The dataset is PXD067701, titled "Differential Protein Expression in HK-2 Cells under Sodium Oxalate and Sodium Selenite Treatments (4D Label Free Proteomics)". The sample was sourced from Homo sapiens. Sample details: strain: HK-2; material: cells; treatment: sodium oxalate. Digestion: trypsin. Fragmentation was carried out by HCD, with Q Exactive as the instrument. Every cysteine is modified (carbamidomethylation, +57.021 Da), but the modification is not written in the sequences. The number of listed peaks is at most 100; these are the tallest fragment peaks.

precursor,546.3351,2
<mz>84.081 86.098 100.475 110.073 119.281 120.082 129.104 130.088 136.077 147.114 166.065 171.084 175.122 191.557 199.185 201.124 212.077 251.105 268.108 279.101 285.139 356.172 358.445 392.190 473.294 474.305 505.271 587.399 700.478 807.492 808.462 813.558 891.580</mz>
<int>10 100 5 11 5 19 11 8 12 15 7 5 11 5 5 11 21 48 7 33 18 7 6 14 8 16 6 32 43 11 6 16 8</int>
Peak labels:
ion	m/z
y1 +R	175.122
y4 +SLV	474.305
y5 +L	587.399
y6 +L	700.478
y7 +I	813.558
b2 +DY	279.101
b3 +I	392.190
b4 +L	505.271
a2	251.105
internal-LS	201.124
L/I immonium	86.098
Y immonium	136.077
First choice: DYILLSLVR (near certain)
PTMs: none; Elemental formula: C51H86N12O14; Share of listed intensity explained: 63%; Peptide ends: one end was not made by the enzyme; Stretches of unproven order: D1-Y2, S6-V8